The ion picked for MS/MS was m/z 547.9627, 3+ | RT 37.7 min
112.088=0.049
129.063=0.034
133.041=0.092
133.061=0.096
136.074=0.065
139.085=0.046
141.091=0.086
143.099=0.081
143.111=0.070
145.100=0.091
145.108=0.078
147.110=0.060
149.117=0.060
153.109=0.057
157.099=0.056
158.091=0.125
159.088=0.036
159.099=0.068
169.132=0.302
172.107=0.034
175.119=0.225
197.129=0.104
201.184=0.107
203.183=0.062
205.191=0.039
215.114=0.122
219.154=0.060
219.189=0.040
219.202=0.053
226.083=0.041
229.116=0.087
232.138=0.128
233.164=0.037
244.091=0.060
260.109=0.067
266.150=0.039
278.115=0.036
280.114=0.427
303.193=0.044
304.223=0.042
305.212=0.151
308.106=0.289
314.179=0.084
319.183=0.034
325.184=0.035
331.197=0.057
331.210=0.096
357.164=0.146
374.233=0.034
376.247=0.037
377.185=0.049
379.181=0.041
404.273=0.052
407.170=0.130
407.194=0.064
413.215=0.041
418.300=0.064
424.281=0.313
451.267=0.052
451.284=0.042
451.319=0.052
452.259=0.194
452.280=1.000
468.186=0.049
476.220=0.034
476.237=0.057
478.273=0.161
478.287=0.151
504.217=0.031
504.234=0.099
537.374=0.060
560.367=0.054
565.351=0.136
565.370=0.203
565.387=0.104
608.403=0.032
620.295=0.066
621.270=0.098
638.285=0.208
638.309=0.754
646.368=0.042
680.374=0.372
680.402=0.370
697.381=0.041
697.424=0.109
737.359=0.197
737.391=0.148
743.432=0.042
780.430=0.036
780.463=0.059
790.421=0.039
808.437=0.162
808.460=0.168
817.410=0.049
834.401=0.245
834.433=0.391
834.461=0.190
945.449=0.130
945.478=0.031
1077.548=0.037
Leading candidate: (itraq8)-FIDQPVC(cam)FVGR (near certain)
Modifications: an iTRAQ 8-plex tag on the N-terminus and carbamidomethylation on C7
Molecular formula: C68[13C]7H116N19[15N]O19S
Calculated monoisotopic mass: 1640.8652 Da
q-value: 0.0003
Protein match: Replication protein A3 (RPA3, A0ABI7WGD0)
Protein positions: 20-30
Measured neutral mass: 1640.866 Da
What each peak is: 112.088 is immonium R-NH3, 158.091 is y1-NH3+, 175.119 is y1+, 215.114 is y2-NH3+, 232.138 is y2+, 305.212 is tag ion, 314.179 is y3-NH3+, 331.210 is y3+, 424.281 is a1+, 452.280 is b1+, 478.273 is y4+, 537.374 is a2+, 565.370 is b2+, 621.270 is y5-NH3+, 638.309 is y5+, 680.402 is b3+, 780.463 is a4+, 808.460 is b4+, 817.410 is y7-NH3+, 834.433 is y7+, 945.449 is y8-NH3+

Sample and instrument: In terms of species, the sample is from Felis catus. Recorded for this sample: time: 7 days post-infection. The enzyme used for digestion was trypsin. For these measurements the instrument was TripleTOF 5600.